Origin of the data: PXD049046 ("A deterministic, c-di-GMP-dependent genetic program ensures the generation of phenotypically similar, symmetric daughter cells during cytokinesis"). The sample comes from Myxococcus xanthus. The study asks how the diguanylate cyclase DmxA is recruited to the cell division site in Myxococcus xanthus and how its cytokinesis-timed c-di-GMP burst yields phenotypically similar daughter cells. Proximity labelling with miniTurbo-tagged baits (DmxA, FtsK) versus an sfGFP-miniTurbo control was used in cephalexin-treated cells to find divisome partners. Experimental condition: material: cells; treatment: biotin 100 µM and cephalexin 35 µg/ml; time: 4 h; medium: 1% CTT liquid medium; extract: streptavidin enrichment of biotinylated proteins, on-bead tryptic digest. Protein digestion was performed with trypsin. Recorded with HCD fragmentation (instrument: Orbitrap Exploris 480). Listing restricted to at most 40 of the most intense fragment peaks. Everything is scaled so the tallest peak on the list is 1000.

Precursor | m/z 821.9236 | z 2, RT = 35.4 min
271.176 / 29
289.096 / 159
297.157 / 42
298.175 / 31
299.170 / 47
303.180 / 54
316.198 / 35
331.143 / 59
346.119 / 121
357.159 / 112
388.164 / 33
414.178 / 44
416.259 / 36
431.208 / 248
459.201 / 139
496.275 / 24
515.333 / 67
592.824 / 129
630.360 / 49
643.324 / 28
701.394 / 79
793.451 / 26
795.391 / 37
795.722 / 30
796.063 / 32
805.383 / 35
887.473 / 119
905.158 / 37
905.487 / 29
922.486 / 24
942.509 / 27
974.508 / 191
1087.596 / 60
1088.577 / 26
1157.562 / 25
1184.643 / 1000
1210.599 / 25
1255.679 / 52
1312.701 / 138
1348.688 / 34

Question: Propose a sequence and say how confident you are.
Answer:
- GLC[Carbamidomethyl]GAPLSWADVLGAR (very strong)

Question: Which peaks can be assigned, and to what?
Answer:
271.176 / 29 ?
289.096 / 159 int(C[Carbamidomethyl]GA)
297.157 / 42 ?
298.175 / 31 int(PLS)
299.170 / 47 ?
303.180 / 54 y3
316.198 / 35 ?
331.143 / 59 b3
346.119 / 121 ?
357.159 / 112 ?
388.164 / 33 b4
414.178 / 44 ?
416.259 / 36 y4
431.208 / 248 a5
459.201 / 139 b5
496.275 / 24 ?
515.333 / 67 y5
592.824 / 129 y11²⁺
630.360 / 49 y6
643.324 / 28 ?
701.394 / 79 y7
793.451 / 26 ?
795.391 / 37 ?
795.722 / 30 ?
796.063 / 32 ?
805.383 / 35 ?
887.473 / 119 y8
905.158 / 37 ?
905.487 / 29 ?
922.486 / 24 ?
942.509 / 27 ?
974.508 / 191 y9
1087.596 / 60 y10
1088.577 / 26 ?
1157.562 / 25 ?
1184.643 / 1000 y11
1210.599 / 25 ?
1255.679 / 52 y12
1312.701 / 138 y13
1348.688 / 34 ?

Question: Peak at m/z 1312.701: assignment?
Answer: That's y13 at m/z 1312.701, in other words the last 13 residues (GAPLSWADVLGAR), charge 1+.

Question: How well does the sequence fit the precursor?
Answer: By calculation the m/z is 821.9221, which means an error of +1.8 ppm.